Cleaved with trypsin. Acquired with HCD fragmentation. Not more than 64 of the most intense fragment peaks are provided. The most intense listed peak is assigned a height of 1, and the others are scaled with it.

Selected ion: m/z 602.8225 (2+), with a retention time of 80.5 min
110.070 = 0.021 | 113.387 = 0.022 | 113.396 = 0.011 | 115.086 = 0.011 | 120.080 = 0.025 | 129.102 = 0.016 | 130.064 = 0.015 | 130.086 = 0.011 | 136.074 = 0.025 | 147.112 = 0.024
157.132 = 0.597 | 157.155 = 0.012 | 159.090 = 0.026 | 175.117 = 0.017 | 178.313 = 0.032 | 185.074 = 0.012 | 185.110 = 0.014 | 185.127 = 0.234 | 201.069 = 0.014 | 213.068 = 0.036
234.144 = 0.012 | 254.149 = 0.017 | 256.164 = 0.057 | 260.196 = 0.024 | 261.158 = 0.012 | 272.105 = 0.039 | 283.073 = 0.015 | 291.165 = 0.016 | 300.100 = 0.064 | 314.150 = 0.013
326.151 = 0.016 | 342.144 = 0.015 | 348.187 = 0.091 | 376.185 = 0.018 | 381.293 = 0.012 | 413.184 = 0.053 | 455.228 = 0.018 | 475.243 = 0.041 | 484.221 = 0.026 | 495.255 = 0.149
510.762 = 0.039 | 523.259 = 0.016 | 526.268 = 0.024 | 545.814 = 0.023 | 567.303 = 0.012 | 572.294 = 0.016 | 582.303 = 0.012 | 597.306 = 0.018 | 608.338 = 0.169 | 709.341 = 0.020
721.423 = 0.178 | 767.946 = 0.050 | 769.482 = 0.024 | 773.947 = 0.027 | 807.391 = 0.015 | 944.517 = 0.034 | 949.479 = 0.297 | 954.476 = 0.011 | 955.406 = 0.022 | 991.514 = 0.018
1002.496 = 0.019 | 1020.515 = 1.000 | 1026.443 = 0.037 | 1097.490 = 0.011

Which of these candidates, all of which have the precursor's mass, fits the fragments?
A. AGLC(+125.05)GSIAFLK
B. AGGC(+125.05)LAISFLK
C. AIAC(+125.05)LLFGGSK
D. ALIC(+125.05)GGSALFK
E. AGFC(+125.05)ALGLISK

The answer is C. The b and y ion matches total 3 for A, 3 for B, 16 for C, 6 for D and 3 for E.

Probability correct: 99%
Peak labels: F immonium 120.080; y1-H2O 129.102; y1-NH3 130.086; y1 147.112; a2 157.132; b2 185.127; y2 234.144; b3 256.164; internal-LF 261.158; internal-AC(+125.05)-CO 272.105; y3 291.165; internal-AC(+125.05) 300.100; internal-C(+125.05)L-CO 314.150; internal-C(+125.05)L 342.144; y4 348.187; internal-IAC(+125.05) 413.184; internal-C(+125.05)LL 455.228; y8++ 475.243; b4 484.221; y5 495.255; y9++ 510.762; internal-IAC(+125.05)L 526.268; y10++ 567.303; b5 597.306; y6 608.338; y7 721.423; y8 949.479; y9-H2O 1002.496; y9 1020.515